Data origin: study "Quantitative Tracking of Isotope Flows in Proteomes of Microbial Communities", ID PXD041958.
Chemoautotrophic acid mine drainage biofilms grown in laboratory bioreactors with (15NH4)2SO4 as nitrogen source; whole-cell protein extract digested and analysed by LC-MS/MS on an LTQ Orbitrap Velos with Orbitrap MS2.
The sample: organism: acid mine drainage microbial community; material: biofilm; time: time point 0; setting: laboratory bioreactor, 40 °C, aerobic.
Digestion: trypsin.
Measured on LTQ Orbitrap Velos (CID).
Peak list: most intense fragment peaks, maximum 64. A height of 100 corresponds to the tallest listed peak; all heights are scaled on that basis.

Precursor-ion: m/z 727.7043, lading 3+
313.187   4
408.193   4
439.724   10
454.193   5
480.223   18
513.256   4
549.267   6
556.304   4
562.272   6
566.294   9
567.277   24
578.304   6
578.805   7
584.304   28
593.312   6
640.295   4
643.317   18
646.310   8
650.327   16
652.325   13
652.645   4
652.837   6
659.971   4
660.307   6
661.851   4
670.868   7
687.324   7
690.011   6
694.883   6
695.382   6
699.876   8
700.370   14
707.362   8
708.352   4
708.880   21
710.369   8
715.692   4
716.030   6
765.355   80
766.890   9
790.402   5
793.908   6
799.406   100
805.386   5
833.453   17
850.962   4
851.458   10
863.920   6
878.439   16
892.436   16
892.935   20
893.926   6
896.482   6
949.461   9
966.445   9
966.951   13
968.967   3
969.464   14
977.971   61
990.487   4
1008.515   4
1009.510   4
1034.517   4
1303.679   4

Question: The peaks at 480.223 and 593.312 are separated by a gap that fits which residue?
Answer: Observed 113.089, residue mass 113.084, matched to leucine or isoleucine (L/I).

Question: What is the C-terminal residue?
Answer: R, arginine.

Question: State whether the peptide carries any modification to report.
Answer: No, there is none to report.

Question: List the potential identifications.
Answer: {"ILGNGEPSKPYFIDGISMSR": 0.99}

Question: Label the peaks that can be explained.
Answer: 313.187: int PSK | 408.193: int PYF | 439.724: y8^2 | 480.223: y4 | 513.256: y9^2 | 566.294: b6-H2O | 567.277: b6-NH3 | 578.805: b11^2 | 584.304: b6 | 593.312: y5 | 643.317: y11^2 | 650.327: y6 | 690.011: y19^3 | 699.876: b13-H2O^2 | 700.370: b13-NH3^2 | 707.362: y12^2 | 708.880: b13^2 | 765.355: y7 | 790.402: y14-H2O^2 | 799.406: y14^2 | 851.458: b16^2 | 863.920: y15^2 | 878.439: y8 | 892.436: y16^2 | 892.935: y16^2 iso1 | 896.482: b9 | 949.461: y17^2 | 968.967: y18-H2O^2 | 969.464: y18-NH3^2 | 977.971: y18^2 | 1034.517: y19^2 | 1303.679: b12